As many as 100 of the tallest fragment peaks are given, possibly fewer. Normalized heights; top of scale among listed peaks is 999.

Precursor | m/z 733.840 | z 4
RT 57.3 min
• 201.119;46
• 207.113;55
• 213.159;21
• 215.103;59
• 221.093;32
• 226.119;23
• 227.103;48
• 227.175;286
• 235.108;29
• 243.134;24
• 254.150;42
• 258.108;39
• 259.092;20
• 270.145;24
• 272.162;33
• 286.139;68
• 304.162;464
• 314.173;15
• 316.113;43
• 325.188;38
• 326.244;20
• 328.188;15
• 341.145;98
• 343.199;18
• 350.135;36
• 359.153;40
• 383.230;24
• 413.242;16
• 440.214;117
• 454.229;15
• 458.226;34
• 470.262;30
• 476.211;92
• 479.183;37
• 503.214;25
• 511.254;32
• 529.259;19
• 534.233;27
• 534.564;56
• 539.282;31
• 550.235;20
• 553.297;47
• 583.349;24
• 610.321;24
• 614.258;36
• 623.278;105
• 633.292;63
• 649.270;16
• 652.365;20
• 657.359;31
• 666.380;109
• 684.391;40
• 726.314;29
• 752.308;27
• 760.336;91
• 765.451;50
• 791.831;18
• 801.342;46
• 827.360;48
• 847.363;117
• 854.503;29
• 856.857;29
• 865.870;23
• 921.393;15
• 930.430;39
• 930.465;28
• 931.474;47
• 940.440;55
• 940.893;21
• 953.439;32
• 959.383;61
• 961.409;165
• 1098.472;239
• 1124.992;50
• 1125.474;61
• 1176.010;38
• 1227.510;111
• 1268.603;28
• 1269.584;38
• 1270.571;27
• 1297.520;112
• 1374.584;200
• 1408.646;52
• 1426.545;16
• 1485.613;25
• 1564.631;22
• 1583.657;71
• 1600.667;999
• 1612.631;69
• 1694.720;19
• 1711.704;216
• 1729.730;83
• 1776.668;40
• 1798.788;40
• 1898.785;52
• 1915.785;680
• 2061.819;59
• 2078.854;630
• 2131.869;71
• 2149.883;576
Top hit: ILVDAATVAYGEEPEFEHNSHFGDER
Probability: 0.99
Close rivals: nothing close
PTMs: none
Elemental formula: C129H186N34O45
Calculated mass: 2931.3311 Da
Explained intensity: 78%
Protein match: Nudix hydrolase domain-containing protein (SMACR_02994, A0A8S8ZYE7)
Protein positions: 377-402
Taxon: Sordaria macrospora
Matched peaks: {"internal AY-CO": 207.113, "internal LV": 213.159, "internal VD": 215.103, "internal YG": 221.093, "internal EP": 227.103, "b2": 227.175, "internal AY": 235.108, "internal ATV-H2O": 254.150, "internal DAA": 258.108, "internal EE": 259.092, "internal ATV": 272.162, "internal VDA": 286.139, "y2": 304.162, "internal GEE": 316.113, "b3": 326.244, "internal LVD": 328.188, "internal AATV": 343.199, "internal YGE": 350.135, "internal DAAT": 359.153, "y4": 476.211, "internal EPEF": 503.214, "y13+++": 534.233, "b6": 583.349, "y10++": 614.258, "y5": 623.278, "b7-H2O": 666.380, "b7": 684.391, "y12++": 752.308, "y6": 760.336, "b8-H2O": 765.451, "y13-H2O++": 791.831, "y7": 847.363, "b9": 854.503, "y14-NH3++": 856.857, "y25+++": 940.440, "y8": 961.409, "y9": 1098.472, "y19++": 1124.992, "y10": 1227.510, "y11": 1374.584, "y12-H2O": 1485.613, "y13-NH3": 1583.657, "y13": 1600.667, "y14-H2O": 1711.704, "y14": 1729.730, "y16-NH3": 1898.785, "y16": 1915.785, "y17-NH3": 2061.819, "y17": 2078.854, "y18-H2O": 2131.869, "y18": 2149.883}

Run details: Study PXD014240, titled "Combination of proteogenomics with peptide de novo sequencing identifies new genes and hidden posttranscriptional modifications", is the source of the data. Source organism: Sordaria macrospora. Sample details: strain: R19027 (wild type); genotype: wild type; genome: PRJNA391581; material: mycelium; time: 7 days; medium: BMM liquid medium; method: trypsin digestion, pH 8. The proteins had been digested by trypsin.